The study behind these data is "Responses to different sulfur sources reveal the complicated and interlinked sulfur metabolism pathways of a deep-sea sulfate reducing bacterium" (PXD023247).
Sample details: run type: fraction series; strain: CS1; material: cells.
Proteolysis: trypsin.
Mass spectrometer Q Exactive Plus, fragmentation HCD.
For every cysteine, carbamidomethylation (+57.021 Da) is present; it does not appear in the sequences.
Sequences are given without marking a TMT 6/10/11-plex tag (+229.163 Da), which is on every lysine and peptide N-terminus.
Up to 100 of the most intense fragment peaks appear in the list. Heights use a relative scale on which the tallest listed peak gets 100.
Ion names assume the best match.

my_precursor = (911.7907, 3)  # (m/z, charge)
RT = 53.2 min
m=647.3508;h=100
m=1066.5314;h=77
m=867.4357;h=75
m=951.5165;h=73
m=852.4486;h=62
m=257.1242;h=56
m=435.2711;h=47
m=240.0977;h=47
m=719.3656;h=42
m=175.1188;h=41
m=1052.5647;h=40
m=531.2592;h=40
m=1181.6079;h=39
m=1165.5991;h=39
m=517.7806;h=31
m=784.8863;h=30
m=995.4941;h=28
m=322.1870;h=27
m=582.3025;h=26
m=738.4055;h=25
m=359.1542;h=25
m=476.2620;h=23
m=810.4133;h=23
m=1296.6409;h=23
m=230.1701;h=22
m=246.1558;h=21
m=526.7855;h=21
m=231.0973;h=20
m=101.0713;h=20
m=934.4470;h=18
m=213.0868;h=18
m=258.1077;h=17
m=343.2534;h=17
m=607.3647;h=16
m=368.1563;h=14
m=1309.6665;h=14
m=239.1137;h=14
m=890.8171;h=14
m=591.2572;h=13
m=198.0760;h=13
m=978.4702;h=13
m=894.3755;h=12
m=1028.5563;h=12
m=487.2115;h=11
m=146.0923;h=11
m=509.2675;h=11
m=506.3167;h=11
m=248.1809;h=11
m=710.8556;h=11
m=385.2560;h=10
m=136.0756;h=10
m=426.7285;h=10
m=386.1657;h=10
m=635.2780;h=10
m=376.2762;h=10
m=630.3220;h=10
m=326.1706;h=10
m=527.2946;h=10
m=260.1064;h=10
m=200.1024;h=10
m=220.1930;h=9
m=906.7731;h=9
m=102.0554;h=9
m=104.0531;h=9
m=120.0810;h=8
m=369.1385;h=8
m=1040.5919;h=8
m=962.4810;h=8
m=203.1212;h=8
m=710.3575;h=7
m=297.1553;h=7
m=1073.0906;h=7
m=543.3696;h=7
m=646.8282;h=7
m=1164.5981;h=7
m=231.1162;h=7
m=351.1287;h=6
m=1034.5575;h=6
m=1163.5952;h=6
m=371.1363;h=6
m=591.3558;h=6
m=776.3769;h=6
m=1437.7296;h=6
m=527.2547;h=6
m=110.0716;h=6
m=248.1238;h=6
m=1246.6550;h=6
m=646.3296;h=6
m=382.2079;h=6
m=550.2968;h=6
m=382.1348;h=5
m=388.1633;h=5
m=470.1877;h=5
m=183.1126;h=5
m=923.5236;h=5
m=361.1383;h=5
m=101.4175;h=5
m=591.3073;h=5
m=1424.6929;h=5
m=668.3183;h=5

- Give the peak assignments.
  175.1188: y1 +R, 322.1870: y2 +F, 435.2711: y3 +I, 550.2968: y4 +D, 647.3508: y5 +P, 810.4133: y6 +Y, 867.4357: y7 +G, 995.4941: y8 +Q, 1066.5314: y9 +A, 1165.5991: y10 +V, 1296.6409: y11 +M, 1424.6929: y12 +Q, 343.2534: b1 +I, 506.3167: b2 +Y, 607.3647: b3 +T, 738.4055: b4 +M, 852.4486: b5 +N, 951.5165: b6 +V, 1052.5647: b7 +T, 1181.6079: b8 +E, 1309.6665: b9 +Q, 1437.7296: b10 +Q, 630.3220: y5-NH3, 978.4702: y8-NH3, 1034.5575: b7-H2O, 1163.5952: b8-H2O, 923.5236: a6, 200.1024: internal AQ, 203.1212: internal MV-CO, 213.0868: internal PD, 231.0973: internal TE, 231.1162: internal MV, 240.0977: internal EQ-H2O, 257.1242: internal QQ, 258.1077: internal EQ, 260.1064: internal QM, 326.1706: internal PDI, 359.1542: internal TEQ, 368.1563: internal EQQ-H2O, 386.1657: internal EQQ, 388.1633: internal QQM, 487.2115: internal TEQQ, 101.0713: imm Q, 102.0554: imm E, 104.0531: imm M, 120.0810: imm F, 136.0756: imm Y, 230.1701: tag ion, 1164.5981: b8-H2O 13C

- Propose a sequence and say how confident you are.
  IYTMNVTEQQMVAQGYPDIFR
Confidence: almost certain

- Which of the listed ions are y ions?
  y1, y2, y3, y4, y5, y6, y7, y8, y9, y10, y11 and y12.

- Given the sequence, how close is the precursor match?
  Theoretical m/z 911.7908; mass error -0.1 ppm.

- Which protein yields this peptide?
  Flavodoxin family protein (E8L03_11345, A0ABX6NFV2), residues 132 to 152.

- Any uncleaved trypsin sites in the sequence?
  Missed sites: 0.